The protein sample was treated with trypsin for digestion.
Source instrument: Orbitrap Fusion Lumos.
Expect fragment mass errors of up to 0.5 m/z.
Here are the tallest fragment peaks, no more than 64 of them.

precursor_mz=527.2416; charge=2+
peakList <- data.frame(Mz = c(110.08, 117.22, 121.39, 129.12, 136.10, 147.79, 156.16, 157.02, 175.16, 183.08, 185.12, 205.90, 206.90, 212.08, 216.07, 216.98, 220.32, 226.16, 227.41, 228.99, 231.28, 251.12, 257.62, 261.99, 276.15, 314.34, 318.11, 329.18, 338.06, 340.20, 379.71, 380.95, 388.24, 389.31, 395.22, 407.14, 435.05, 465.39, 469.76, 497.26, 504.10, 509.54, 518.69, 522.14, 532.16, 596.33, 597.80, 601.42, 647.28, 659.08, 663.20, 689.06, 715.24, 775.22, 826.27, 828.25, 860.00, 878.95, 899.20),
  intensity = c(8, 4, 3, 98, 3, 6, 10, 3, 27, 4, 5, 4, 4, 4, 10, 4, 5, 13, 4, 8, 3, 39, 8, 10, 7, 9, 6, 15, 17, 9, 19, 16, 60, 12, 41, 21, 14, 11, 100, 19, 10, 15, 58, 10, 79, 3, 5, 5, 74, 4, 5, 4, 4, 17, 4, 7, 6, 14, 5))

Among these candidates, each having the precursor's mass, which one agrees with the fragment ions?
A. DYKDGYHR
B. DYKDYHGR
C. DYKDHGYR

Option C, DYKDHGYR. In terms of matched b and y ions, the counts are 10 for A, 10 for B and 13 for C.

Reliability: 99%
Interpreted peaks: 175.16 y1, 338.06 y2, 395.22 y3, 532.16 y4, 647.28 y5, 775.22 y6, 388.24 y6^2, 469.76 y7^2, 407.14 b3, 522.14 b4, 659.08 b5, 504.10 b4-H2O, 251.12 a2, 110.08 immonium H, 136.10 immonium Y